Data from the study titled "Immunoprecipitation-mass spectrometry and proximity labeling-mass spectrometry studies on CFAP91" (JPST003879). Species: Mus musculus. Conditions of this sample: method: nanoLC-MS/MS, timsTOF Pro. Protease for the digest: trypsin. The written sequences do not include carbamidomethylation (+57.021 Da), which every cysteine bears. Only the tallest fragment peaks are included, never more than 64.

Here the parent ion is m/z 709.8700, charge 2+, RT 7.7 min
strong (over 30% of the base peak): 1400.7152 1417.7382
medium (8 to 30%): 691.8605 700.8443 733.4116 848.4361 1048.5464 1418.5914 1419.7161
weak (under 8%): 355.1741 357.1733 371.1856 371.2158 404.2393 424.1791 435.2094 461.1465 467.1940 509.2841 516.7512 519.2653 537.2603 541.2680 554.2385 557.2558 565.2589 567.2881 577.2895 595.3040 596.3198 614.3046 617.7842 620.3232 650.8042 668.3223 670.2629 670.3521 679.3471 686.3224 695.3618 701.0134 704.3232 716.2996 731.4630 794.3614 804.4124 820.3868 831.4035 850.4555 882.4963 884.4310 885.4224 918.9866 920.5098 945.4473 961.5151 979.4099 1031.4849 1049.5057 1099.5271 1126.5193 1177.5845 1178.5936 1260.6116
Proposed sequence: QLESLDLTDEKK
Estimated confidence: 0.99
PTMs: none; Theoretical neutral mass: 1417.7300 Da; Error: -3.2 ppm; Intensity explained: 18%; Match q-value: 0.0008; Source protein: Protein FAM118B (Fam118b, Q8C569); Position in protein: 178-189; Protein's organism: Mus musculus; Measured neutral mass: 1417.725 Da; Order not shown by the fragments: Q1-L2, D9-K12
Interpreted peaks: b3 at 371.1856 | y4 at 519.2653 | y5 at 620.3232 | b6-H2O at 668.3223 | b6 at 686.3224 | y6 at 733.4116 | y7-NH3 at 831.4035 | y7 at 848.4361 | y8 at 961.5151 | y9 at 1048.5464 | b10-H2O at 1126.5193 | y10 at 1177.5845